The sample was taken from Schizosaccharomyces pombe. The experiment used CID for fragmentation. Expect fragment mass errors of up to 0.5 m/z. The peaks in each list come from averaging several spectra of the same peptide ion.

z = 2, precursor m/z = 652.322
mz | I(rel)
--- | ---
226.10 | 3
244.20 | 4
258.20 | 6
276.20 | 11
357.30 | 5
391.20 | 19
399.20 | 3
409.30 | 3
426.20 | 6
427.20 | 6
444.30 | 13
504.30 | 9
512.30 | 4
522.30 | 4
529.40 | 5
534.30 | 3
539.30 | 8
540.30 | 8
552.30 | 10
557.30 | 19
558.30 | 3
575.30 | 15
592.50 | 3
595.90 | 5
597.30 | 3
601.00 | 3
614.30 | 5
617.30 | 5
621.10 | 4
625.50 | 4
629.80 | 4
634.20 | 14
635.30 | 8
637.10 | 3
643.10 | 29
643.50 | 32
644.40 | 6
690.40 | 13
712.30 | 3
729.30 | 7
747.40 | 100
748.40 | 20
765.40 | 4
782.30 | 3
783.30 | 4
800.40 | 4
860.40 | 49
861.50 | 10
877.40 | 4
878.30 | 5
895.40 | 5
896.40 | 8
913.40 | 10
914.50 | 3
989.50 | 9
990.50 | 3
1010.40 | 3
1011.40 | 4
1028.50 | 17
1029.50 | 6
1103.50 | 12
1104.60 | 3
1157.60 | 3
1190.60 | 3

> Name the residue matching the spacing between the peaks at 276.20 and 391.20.
Gap: 115.00 | Match: aspartate (D) | Residue mass: 115.03

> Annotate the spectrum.
258.20 = y2-H2O; 276.20 = y2; 391.20 = y3; 426.20 = b4-H2O; 427.20 = b4-NH3; 444.30 = b4; 504.30 = y4; 529.40 = a5; 539.30 = b5-H2O; 552.30 = y10++; 557.30 = b5; 575.30 = y5; 595.90 = y11++; 597.30 = b6-NH3; 614.30 = b6; 643.50 = prec-H2O++; 690.40 = y6; 712.30 = b7-NH3; 747.40 = y7; 748.40 = y7 M+1; 782.30 = b8-H2O; 783.30 = b8-NH3; 800.40 = b8; 860.40 = y8; 861.50 = y8 M+1; 895.40 = b9-H2O; 896.40 = b9-NH3; 913.40 = b9; 914.50 = b9 M+1; 989.50 = y9; 990.50 = y9 M+1; 1010.40 = b10-H2O; 1011.40 = b10-NH3; 1028.50 = b10; 1029.50 = b10 M+1; 1103.50 = y10; 1104.60 = y10 M+1; 1157.60 = b11; 1190.60 = y11

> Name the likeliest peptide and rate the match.
LSNELGDAIDEK, very high

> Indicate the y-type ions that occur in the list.
y2, y3, y4, y5, y6, y7, y8, y9, y10 and y11.

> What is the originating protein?
Myosin 1 light chain cam2 (cam2, O14008), residues 50 to 61.

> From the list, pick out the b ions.
b4, b5, b6, b8, b9, b10 and b11.

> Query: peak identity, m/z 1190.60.
Identity of m/z 1190.60: y11 - the last 11 residues (SNELGDAIDEK), charge 1+.